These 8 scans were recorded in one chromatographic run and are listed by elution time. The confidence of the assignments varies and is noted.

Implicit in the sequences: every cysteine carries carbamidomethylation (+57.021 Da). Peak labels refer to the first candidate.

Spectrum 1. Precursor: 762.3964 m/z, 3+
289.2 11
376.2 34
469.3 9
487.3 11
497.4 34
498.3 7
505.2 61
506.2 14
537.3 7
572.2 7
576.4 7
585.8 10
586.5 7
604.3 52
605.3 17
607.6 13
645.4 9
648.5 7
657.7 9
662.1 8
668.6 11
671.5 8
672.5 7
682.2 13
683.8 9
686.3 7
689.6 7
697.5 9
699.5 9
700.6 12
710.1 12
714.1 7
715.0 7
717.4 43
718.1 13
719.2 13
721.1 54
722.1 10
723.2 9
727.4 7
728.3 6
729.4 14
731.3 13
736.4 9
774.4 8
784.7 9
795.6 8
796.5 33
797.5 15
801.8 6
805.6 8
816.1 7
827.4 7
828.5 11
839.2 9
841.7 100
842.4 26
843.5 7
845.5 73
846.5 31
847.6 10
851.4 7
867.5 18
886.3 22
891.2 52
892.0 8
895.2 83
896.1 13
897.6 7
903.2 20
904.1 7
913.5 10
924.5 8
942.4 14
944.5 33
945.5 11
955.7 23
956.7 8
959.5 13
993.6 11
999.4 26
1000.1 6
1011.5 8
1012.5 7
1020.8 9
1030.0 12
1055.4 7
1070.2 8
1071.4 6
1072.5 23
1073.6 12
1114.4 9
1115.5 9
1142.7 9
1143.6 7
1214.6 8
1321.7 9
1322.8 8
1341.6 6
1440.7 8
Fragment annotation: no ion series assigned
Peptide matches: none found
Neutral mass: 2284.167 Da

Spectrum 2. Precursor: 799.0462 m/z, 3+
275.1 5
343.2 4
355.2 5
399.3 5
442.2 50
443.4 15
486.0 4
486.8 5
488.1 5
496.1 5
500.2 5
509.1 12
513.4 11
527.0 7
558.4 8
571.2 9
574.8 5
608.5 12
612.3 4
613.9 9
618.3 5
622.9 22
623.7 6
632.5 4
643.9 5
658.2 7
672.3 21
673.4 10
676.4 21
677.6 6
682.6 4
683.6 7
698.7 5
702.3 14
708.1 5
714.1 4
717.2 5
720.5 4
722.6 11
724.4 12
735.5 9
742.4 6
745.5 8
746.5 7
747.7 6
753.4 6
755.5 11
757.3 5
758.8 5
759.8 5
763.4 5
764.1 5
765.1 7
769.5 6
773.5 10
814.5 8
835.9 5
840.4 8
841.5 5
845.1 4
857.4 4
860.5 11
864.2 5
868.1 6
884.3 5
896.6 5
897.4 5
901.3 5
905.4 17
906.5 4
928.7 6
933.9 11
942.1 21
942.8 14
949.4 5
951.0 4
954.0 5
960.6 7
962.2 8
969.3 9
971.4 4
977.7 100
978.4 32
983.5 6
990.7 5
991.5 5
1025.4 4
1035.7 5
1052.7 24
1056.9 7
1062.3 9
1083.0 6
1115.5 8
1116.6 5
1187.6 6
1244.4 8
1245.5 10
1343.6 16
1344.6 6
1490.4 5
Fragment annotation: {"y4": 442.2, "y5 +A": 513.4, "y6 +Y": 676.4, "y8 +ND": 905.4, "y9 +F": 1052.7, "y14(2+)": 835.9, "b2 +(fo)-M(ox)V": 275.1, "b4 +PQ": 500.2, "b8(2+)": 509.1, "b9 +V": 1115.5, "b9(2+)": 558.4, "b10 +E": 1244.4, "b10(2+)": 622.9, "b11 +V": 1343.6, "b11(2+)": 672.3, "b14(2+) +FND": 860.5, "b15(2+) +Y": 942.1, "b16(2+) +A": 977.7, "y7-H2O": 773.5, "b10-H2O(2+)": 613.9, "y4 13C": 443.4, "y6 13C": 677.6, "y8 13C": 906.5, "b9 13C": 1116.6, "b11 13C": 1344.6}
Peptide matches:
* (fo)-M(ox)VPQKPMCVEVFNDYAPLGR (0.75)
* (fo)-MVPQKPM(ox)CVEVFNDYAPLGR (0.05)
Neutral mass: 2394.117 Da

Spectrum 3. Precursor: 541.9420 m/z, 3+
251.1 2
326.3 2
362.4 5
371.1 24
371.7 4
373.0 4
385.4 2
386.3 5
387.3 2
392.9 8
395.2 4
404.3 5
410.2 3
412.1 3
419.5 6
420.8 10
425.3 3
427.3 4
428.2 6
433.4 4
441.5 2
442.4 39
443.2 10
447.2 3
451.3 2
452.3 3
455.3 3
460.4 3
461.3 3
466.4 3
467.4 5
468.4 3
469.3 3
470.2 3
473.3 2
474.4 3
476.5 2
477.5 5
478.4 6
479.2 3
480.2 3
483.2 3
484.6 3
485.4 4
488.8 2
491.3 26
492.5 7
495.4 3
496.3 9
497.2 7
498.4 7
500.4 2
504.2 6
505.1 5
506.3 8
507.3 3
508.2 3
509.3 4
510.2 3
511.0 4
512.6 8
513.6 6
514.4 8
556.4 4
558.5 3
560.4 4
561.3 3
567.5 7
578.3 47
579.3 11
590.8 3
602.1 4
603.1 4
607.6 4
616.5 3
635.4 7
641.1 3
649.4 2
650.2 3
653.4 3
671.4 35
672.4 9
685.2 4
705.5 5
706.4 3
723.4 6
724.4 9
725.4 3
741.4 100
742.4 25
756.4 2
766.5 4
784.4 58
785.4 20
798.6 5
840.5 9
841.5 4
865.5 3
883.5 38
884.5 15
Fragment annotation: {"y3 +EQK": 404.3, "y4 +S": 491.3, "y5 +S": 578.3, "y6 +Y": 741.4, "y6(2+)": 371.1, "y7 +V": 840.5, "y7(2+)": 420.8, "b5": 556.4, "b6 +D": 671.4, "b7 +L": 784.4, "b8 +V": 883.5, "b8(2+)": 442.4, "y6-NH3": 724.4, "y4 13C": 492.5, "y5 13C": 579.3, "b6 13C": 672.4, "y6-NH3 13C": 725.4, "y6 13C": 742.4, "b7 13C": 785.4, "y7 13C": 841.5, "b8 13C": 884.5}
Peptide matches:
* (ac)-ATEVLDLVYSSEQK (0.90)
Protein's organism: Trypanosoma cruzi
Neutral mass: 1622.804 Da
Order not fixed by the main ion series: A1-L5, E12-K14

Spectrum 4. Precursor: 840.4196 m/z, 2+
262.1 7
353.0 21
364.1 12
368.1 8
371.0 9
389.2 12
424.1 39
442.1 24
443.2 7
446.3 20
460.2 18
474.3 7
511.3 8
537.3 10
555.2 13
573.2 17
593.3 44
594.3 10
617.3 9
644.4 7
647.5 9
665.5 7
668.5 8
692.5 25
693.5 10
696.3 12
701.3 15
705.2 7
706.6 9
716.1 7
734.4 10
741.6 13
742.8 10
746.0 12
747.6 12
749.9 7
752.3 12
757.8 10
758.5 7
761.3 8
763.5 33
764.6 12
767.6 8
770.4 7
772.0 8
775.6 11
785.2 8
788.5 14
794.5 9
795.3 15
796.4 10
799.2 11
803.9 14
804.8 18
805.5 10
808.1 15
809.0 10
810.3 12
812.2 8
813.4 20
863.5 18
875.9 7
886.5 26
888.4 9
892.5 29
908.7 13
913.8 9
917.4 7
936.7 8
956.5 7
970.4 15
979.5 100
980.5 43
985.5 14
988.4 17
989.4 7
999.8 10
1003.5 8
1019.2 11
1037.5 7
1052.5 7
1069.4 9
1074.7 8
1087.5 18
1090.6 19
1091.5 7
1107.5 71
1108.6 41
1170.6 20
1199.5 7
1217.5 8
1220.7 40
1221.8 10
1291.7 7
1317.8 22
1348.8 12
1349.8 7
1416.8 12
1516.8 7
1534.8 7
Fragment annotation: {"y4": 446.3, "y5 +F": 593.3, "y6 +V": 692.5, "y7 +A": 763.5, "y8 +E": 892.5, "y9 +S": 979.5, "y10 +Q": 1107.5, "y11 +L": 1220.7, "y12 +A": 1291.7, "y13 +G": 1348.8, "b3 +(ac)-ECG": 389.2, "b4 +A": 460.2, "b5 +L": 573.2, "b6 +Q": 701.3, "b7 +S": 788.5, "b8 +E": 917.4, "b9 +A": 988.4, "b10 +V": 1087.5, "y10-NH3": 1090.6, "b3-H2O": 371.0, "b4-H2O": 442.1, "b5-H2O": 555.2, "b7-H2O": 770.4, "b9-H2O": 970.4, "b10-H2O": 1069.4, "b11-NH3": 1217.5, "b14-NH3": 1516.8, "b4-H2O 13C": 443.2, "y5 13C": 594.3, "y6 13C": 693.5, "y7 13C": 764.6, "y9 13C": 980.5, "b9 13C": 989.4, "y10-NH3 13C": 1091.5, "y10 13C": 1108.6, "y11 13C": 1221.8, "y13 13C": 1349.8}
Peptide matches:
* (ac)-ECGALQSEAVFSLVK (0.65)
Neutral mass: 1678.825 Da

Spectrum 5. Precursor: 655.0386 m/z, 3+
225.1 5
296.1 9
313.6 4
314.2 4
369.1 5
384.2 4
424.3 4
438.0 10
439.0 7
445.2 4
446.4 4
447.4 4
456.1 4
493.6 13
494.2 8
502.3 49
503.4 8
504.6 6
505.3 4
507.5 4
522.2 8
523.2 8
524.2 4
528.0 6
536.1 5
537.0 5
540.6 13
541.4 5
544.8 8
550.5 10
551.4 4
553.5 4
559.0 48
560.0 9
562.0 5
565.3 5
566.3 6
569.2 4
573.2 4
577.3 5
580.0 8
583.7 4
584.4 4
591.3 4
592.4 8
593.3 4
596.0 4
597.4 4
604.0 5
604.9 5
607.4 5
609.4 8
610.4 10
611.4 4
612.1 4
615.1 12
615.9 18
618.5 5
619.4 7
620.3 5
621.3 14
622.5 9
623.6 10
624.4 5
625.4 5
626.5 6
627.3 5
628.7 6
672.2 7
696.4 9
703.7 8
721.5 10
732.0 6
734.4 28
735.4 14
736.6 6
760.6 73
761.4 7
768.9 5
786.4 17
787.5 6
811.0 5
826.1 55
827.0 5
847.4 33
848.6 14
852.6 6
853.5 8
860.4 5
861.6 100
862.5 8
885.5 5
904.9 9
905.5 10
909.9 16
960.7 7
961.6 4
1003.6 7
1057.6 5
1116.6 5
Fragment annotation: {"y4": 522.2, "y5 +V": 621.3, "y6 +L": 734.4, "y7 +I": 847.4, "y8 +L": 960.7, "b8": 1003.6, "b8(2+)": 502.3, "b9 +L": 1116.6, "b9(2+)": 559.0, "b12(2+) +ILV": 721.5, "b10(2+) or b5-H2O": 615.1, "y6 13C": 735.4, "y7 13C": 848.6, "y8 13C": 961.6}
Peptide matches:
* (+26)-ILHENQNQLILVFVEK (0.35)
* (+26)-LLHENQNQLILVFVEK (0.35)
Neutral mass: 1962.094 Da

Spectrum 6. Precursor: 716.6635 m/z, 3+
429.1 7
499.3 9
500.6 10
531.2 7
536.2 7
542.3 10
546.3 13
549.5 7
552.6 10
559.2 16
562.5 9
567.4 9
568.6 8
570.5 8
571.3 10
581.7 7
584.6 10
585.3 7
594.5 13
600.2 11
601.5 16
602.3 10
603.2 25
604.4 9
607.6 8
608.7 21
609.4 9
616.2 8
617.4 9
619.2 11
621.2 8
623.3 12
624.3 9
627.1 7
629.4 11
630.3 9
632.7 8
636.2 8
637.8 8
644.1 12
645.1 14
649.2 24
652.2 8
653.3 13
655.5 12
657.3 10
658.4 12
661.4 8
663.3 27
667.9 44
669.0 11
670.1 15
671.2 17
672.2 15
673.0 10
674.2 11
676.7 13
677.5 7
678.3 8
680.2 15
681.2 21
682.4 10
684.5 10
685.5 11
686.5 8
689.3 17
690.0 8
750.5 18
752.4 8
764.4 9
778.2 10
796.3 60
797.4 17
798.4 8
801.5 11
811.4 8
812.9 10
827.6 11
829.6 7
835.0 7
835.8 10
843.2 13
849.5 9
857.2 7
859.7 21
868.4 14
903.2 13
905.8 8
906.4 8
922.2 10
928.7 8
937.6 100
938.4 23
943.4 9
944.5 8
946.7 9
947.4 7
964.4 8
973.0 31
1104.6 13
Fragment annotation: {"y7": 649.2, "y8 +F": 796.3, "y9 +F": 943.4, "y12(2+) +FNT": 653.3, "y16(2+)": 868.4, "b5": 542.3, "b6 +D": 657.3, "b8 +DA": 843.2, "b11(2+) +FNT": 603.2, "b13(2+) +FF": 750.5, "b17(2+)": 937.6, "b18(2+) +A": 973.0, "b12-H2O(2+)": 667.9, "y8 13C": 797.4}
Peptide matches:
* (ac)-TIGVEDDAFNTFFSETGAGK (0.80)
Neutral mass: 2146.969 Da

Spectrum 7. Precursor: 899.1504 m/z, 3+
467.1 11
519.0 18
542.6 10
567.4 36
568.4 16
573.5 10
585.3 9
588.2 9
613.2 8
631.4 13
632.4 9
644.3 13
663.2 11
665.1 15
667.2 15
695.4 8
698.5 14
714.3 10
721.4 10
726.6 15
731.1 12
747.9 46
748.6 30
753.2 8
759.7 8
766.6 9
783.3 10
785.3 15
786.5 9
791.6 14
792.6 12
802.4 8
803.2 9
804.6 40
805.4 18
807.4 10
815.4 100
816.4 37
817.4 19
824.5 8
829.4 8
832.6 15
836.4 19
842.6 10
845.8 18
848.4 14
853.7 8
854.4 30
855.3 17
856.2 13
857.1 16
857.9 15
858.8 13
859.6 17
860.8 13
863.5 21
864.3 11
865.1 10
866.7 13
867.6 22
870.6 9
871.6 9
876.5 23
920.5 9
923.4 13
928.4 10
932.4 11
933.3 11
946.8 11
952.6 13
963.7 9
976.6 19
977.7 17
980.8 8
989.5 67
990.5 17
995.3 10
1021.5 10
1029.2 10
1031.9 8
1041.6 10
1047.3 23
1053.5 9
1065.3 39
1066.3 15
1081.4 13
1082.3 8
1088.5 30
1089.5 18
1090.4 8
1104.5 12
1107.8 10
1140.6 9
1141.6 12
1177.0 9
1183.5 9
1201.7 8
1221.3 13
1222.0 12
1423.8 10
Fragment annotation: {"y6": 631.4, "y8 +PS": 815.4, "y10 +SS": 989.5, "y11 +V": 1088.5, "y12 +I": 1201.7, "y15(2+) +CVA": 766.6, "y19(2+)": 952.6, "y21(2+) +PQ": 1065.3, "y24(2+) +AQL": 1221.3, "b5": 567.4, "b8 +PQA": 863.5, "b9 +L": 976.6, "b13": 1423.8, "b14(2+) +A": 747.9, "b15(2+) +I": 804.6, "b16(2+) +V": 854.4, "b5 13C": 568.4, "y8 13C": 816.4, "y10 13C": 990.5, "y11 13C": 1089.5}
Peptide matches:
* (ac)-LVAQLPQALSTCVAIVSSPSAQDGLK (0.85)
Neutral mass: 2694.429 Da
Order not fixed by the main ion series: L1-V2, A3-L5, P6-Q7, S10-T11, C12-V13, P19-S20, A21-K26

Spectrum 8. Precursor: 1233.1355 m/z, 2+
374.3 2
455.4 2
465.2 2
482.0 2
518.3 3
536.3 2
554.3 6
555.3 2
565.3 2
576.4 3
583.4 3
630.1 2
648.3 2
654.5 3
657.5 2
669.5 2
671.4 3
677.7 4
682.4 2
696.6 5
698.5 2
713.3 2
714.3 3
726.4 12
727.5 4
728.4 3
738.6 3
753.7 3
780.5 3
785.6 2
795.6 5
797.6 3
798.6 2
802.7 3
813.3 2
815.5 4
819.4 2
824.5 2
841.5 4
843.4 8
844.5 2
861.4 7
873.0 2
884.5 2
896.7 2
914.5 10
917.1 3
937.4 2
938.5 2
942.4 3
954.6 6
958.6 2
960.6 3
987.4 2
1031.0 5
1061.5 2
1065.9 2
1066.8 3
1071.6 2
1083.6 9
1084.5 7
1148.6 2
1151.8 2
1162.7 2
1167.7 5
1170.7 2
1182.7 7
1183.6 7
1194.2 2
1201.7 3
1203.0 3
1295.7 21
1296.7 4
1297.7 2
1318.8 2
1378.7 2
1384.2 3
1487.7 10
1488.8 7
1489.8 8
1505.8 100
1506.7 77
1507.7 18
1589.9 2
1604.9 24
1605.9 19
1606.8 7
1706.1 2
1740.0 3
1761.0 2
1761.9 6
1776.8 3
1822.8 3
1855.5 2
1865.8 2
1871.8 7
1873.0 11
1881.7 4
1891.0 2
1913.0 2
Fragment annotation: {"y4": 455.4, "y5 +V": 554.3, "y6 +D": 669.5, "y7 +G": 726.4, "y8 +D": 841.5, "y9 +L": 954.6, "y10 +E": 1083.6, "y11 +V": 1182.7, "y12 +L": 1295.7, "y14 +PI": 1505.8, "y15 +V": 1604.9, "y17 +GV": 1761.0, "b5": 576.4, "b8 +T(fo)GV": 861.4, "b9 +V": 960.6, "b16": 1740.0, "y5-H2O": 536.3, "y8-NH3": 824.5, "y14-H2O": 1487.7, "y18-NH3": 1873.0, "b8-H2O": 843.4, "b9-H2O": 942.4, "y5 13C": 555.3, "y7 13C": 727.5, "b8-H2O 13C": 844.5, "y10 13C": 1084.5, "y12 13C": 1296.7, "y14 13C": 1506.7, "y15 13C": 1605.9}
Peptide matches:
* GEELFT(fo)GVVPILVELDGDVNGHK (0.55)
* (fo)-GEELFTGVVPILVELDGDVNGHK (0.30)
Protein's organism: Aequorea victoria
Neutral mass: 2464.256 Da

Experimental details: Origin (species): Trypanosoma cruzi Dm28c. The study looks for protein interactors of the mRNA export factors TcSub2 and TceIF4AIII in Trypanosoma cruzi, to find new parts of the trypanosome mRNA maturation and export machinery. Each bait purification is paired with a wild-type control purification. Sample details: strain: Dm28c; treatment: pull-down bait TcSub2. Proteolysis was carried out with trypsin. The instrument in this experiment was LTQ Orbitrap XL ETD. Expect fragment mass errors of up to 0.5 m/z.